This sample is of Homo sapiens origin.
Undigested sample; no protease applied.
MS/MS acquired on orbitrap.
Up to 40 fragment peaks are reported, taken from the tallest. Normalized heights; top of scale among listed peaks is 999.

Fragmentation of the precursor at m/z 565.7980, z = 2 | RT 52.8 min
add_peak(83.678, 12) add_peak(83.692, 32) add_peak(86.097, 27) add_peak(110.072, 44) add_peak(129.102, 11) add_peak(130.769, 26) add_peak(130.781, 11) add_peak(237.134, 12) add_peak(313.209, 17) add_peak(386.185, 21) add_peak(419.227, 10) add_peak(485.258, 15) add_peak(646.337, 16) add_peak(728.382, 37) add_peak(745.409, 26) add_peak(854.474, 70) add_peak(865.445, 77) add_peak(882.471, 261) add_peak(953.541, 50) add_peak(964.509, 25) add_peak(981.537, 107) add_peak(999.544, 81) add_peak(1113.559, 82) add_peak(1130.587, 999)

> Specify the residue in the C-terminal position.
Methionine, i.e. M.

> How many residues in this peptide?
The peptide has 9 residues.

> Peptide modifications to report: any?
No reportable modification.

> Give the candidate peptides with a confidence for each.
- RRGDFIHVM	99%

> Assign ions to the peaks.
L/I immonium = 86.097 | H immonium = 110.072 | b2 = 313.209 | y3 = 386.185 | b4 = 485.258 | y5 = 646.337 | b6-NH3 = 728.382 | b6 = 745.409 | a7 = 854.474 | b7-NH3 = 865.445 | b7 = 882.471 | a8 = 953.541 | b8-NH3 = 964.509 | b8 = 981.537 | p = 1130.587

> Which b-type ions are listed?
b2, b4, b6, b7 and b8.

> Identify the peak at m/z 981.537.
The ion b8 accounts for m/z 981.537: the first 8 residues (RRGDFIHV), charge 1+.

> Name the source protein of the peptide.
Growth factor receptor-bound protein 2 (GRB2, P62993), residues 178 to 186.